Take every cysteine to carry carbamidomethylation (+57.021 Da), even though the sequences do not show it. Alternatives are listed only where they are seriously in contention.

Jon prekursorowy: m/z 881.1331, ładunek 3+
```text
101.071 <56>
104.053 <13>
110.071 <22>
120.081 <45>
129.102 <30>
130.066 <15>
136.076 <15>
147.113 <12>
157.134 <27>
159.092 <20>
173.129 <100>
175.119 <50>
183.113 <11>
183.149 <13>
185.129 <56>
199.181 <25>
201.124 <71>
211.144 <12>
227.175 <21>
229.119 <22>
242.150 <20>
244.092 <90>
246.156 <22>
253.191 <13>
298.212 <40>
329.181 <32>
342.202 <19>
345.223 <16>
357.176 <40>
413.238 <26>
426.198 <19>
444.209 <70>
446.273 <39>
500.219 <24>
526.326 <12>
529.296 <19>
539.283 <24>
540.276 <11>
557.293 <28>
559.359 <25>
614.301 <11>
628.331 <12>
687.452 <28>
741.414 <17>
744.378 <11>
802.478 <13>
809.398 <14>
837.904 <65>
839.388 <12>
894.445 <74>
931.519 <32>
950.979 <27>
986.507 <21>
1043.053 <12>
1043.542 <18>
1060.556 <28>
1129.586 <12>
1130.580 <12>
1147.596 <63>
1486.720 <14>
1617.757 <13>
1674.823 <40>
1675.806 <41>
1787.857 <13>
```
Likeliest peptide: SLQDIIAILGMD[Dehydrated]ELSEEDKLTVAR (75%) or SLQDIIAILGMDE[Dehydrated]LSEEDKLTVAR (10%) or something unlisted (15%)
Localization is not certain.
Observed mass: 2640.377 Da
Fragment annotation for the leading candidate: 101.071 [immonium Q]; 104.053 [immonium M]; 157.134 [int(IA-CO)]; 173.129 [a2]; 175.119 [y1]; 183.113 [b2-H2O]; 185.129 [int(IA)]; 199.181 [int(II-CO)]; 201.124 [b2]; 227.175 [int(II)]; 229.119 [int(DI)]; 242.150 [int(LQ)]; 244.092 [int(QD)]; 246.156 [y2]; 298.212 [int(IIA)]; 329.181 [b3]; 342.202 [int(DII)]; 345.223 [y3]; 357.176 [int(LQD)]; 413.238 [int(DIIA)]; 426.198 [b4-H2O]; 444.209 [b4]; 446.273 [y4]; 529.296 [a5]; 539.283 [b5-H2O]; 557.293 [b5]; 559.359 [y5]; 687.452 [y6]; 741.414 [b7]; 802.478 [y7]; 809.398 [y14^2]; 837.904 [y15^2]; 894.445 [y16^2]; 931.519 [y8]; 950.979 [y17^2]; 986.507 [y18^2]; 1043.053 [y19^2]; 1043.542 [y9-NH3]; 1060.556 [y9]; 1129.586 [y10-H2O]; 1130.580 [y10-NH3]; 1147.596 [y10]; 1486.720 [y13]

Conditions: For digestion, trypsin was used. Note that the data were acquired on Q Exactive Plus with HCD fragmentation.